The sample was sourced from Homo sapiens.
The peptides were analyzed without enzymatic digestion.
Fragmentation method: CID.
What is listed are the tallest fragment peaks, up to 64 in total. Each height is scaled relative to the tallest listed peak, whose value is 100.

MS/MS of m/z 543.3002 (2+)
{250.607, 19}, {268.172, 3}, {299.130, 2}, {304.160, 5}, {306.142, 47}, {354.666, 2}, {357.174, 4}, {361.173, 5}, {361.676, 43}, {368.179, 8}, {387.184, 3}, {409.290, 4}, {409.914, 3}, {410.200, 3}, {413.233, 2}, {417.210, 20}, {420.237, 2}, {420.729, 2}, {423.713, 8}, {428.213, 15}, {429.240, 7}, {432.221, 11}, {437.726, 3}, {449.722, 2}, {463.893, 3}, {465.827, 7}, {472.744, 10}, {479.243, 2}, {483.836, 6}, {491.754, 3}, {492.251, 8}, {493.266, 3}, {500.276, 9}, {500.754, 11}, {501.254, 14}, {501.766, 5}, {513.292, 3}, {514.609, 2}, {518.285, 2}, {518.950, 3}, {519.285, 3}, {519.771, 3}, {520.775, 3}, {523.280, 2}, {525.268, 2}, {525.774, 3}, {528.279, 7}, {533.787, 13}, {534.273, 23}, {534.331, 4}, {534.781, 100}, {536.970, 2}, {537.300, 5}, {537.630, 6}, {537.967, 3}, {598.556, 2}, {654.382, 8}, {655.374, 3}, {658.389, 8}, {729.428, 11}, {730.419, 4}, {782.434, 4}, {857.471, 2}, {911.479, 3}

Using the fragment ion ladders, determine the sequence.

The precursor ion (m/z 543.3002, charge 2+) has a neutral mass of 1084.586 Da.

y-ion series, C-terminus onward, starting at 19.018 (water plus a proton):
y2 304.160: +285.142 = a gap that may be E + R, or V + W (this step gives no order)
y3 432.221: +128.061 = Q
y5 658.389: +226.168 = a gap consistent with L/I + L/I
y6 729.428: +71.039 = A
y7 857.471: +128.043 = Q
MH+ exceeds the last y ion by 228.12, corresponding to a gap that may be D + L/I, or E + V (this step gives no order)

From the N-terminus, the b series, with one proton (1.007) as its origin:
b? 357.174: +356.167 = residues left unassigned
b? 428.213: +71.039 = A
b? 654.382: +226.169 = a gap consistent with L/I + L/I
b? 782.434: +128.052 = Q
b? 911.479: +129.045 = E
Between the last b ion and the whole peptide (MH+ - H2O): 156.10 = R

Putting the steps together: <228.12>QA<226.169>QER. This is not a full sequence.

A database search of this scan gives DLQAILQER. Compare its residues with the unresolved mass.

228.12 = DL (calculated 228.111)
226.169 = IL (calculated 226.168)
Peptide mass: 1084.588 Da (calculated).

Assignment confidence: secure, 99%
Ion assignments: precursor-17^2 (534.781), b4 (428.213), y6 (729.428), y3 (432.221), y5 (658.389), b6 (654.382), y7^2 (429.240), y4-17 (528.279), y2 (304.160), b3 (357.174), b7 (782.434), b8 (911.479), b4-18 (410.200), y7-18^2 (420.237), y7 (857.471), y7-17^2 (420.729), b5-18 (523.280)